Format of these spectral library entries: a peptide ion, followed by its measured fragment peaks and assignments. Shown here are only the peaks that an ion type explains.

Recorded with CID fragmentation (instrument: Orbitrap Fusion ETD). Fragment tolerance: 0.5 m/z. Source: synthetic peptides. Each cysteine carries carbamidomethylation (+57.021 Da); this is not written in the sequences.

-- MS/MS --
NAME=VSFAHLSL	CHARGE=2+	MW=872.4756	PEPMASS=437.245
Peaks
132.05 [3] (y1)
159.06 [13] (a2)
187.04 [30] (b2)
201.10 [3] (y2-H2O)
219.10 [7] (y2)
235.07 [6] (y4++)
316.15 [7] (b3-H2O)
332.15 [3] (y3)
344.21 [11] (y6++)
371.81 [12] (b7++)
428.21 [50] (precursor-H2O++)
469.24 [9] (y4)
470.28 [1] (y4 13C)
540.28 [16] (y5)
541.33 [3] (y5 13C)
542.30 [6] (b5)
655.30 [11] (b6)
656.25 [2] (b6 13C)
669.31 [3] (y6-H2O)
670.36 [1] (y6-H2O 13C)
687.33 [100] (y6)
688.33 [20] (y6 13C)
724.35 [3] (b7-H2O)
725.30 [1] (b7-H2O 13C)
742.36 [26] (b7)
743.36 [6] (b7 13C)
756.34 [5] (y7-H2O)
757.24 [1] (y7-H2O 13C)
774.41 [35] (y7)
775.38 [7] (y7 13C)
Chance of being right: 0.99

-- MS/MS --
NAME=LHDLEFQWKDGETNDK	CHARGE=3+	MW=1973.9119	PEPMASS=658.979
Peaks
223.18 [6] (a2)
251.10 [14] (b2)
348.18 [5] (b3-H2O)
477.23 [13] (y4)
479.31 [5] (b4)
608.33 [22] (b5)
609.35 [7] (b5 13C)
684.41 [23] (y11++)
748.99 [8] (y12++)
755.37 [11] (b6)
778.30 [31] (y7)
779.29 [14] (y7 13C)
805.54 [23] (y13++)
857.51 [11] (b14++)
863.08 [100] (y14++)
883.36 [20] (b7)
884.36 [11] (b7 13C)
906.44 [18] (y8)
907.42 [8] (y8 13C)
1069.49 [12] (b8)
1070.49 [9] (b8 13C)
1092.44 [9] (y9)
1093.41 [7] (y9 13C)
Chance of being right: 0.99

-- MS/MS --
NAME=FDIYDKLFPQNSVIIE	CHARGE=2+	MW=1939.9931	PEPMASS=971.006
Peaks
782.34 [3] (b6)
840.89 [17] (b14++)
877.39 [3] (b7-H2O)
895.42 [18] (b7)
896.52 [5] (b7 13C)
897.59 [16] (y15++ or b15++)
899.44 [83] (y8)
900.49 [17] (y8 13C)
961.63 [15] (precursor-H2O++)
1014.53 [3] (a8)
1042.48 [100] (b8)
1043.51 [22] (b8 13C)
1046.49 [11] (y9)
1159.56 [5] (y10)
1160.58 [3] (y10 13C)
1267.54 [3] (b10)
1381.67 [3] (b11)
1382.70 [2] (b11 13C)
1567.67 [9] (b13)
1568.74 [4] (b13 13C)
1680.73 [4] (b14)
1681.80 [2] (b14 13C)
Chance of being right: 0.99

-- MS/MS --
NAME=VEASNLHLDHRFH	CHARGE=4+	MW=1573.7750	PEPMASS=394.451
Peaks
156.04 [2] (y1)
201.08 [13] (a2)
229.05 [16] (b2)
298.75 [75] (b6-H2O++ or y4++)
376.30 [5] (b7++)
449.80 [100] (y11+++)
459.19 [4] (y3)
490.53 [38] (b9++)
638.49 [3] (y10++)
751.34 [10] (b7)
752.36 [4] (b7 13C)
Chance of being right: 0.99

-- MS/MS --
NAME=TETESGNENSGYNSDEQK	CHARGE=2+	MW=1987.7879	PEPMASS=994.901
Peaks
443.23 [9] (b4-H2O)
519.39 [22] (y4)
606.23 [48] (y5)
720.25 [79] (y6)
721.33 [25] (y6 13C)
830.26 [31] (b8-H2O)
848.34 [29] (b8)
880.12 [36] (y16++)
883.43 [33] (y7)
884.43 [16] (y7 13C)
940.39 [100] (y8)
944.44 [26] (b9-H2O or y17++)
962.61 [54] (b9)
963.62 [26] (b9 13C)
986.06 [55] (precursor-H2O++)
1027.48 [73] (y9)
1032.30 [11] (b10-NH3)
1049.41 [12] (b10)
1141.38 [48] (y10)
1142.54 [31] (y10 13C)
1251.42 [21] (b12-H2O)
1252.51 [18] (b12-H2O 13C)
1269.48 [11] (b12)
1270.49 [34] (y11)
1271.49 [14] (y11 13C)
1383.54 [15] (b13)
1384.54 [21] (y12)
1441.48 [53] (y13)
1442.49 [36] (y13 13C)
1511.53 [17] (y14-NH3)
1528.62 [41] (y14)
1529.65 [13] (y14 13C)
1585.54 [9] (b15)
Chance of being right: 0.99

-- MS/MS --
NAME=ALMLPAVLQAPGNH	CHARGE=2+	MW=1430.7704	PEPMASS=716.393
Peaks
316.12 [19] (b3)
401.25 [9] (a4)
407.16 [2] (y4-NH3)
418.14 [5] (y8++)
424.20 [32] (y4)
425.08 [3] (y4 13C)
429.21 [17] (b4)
495.23 [22] (y5)
496.15 [2] (y5 13C)
502.27 [16] (y10++)
558.87 [12] (y11++)
597.30 [3] (b6)
606.24 [4] (y6-NH3)
607.07 [2] (y6-NH3 13C)
623.19 [12] (y6)
696.36 [17] (b7)
697.42 [7] (b7 13C)
707.11 [9] (precursor-H2O++)
736.36 [19] (y7)
737.33 [3] (y7 13C)
809.51 [13] (b8)
810.45 [2] (b8 13C)
835.45 [5] (y8)
906.43 [3] (y9)
937.49 [25] (b9)
938.52 [4] (b9 13C)
986.49 [3] (y10-NH3)
1003.48 [100] (y10)
1004.50 [18] (y10 13C)
1008.51 [38] (b10)
1009.50 [7] (b10 13C)
1116.54 [4] (y11)
Chance of being right: 0.99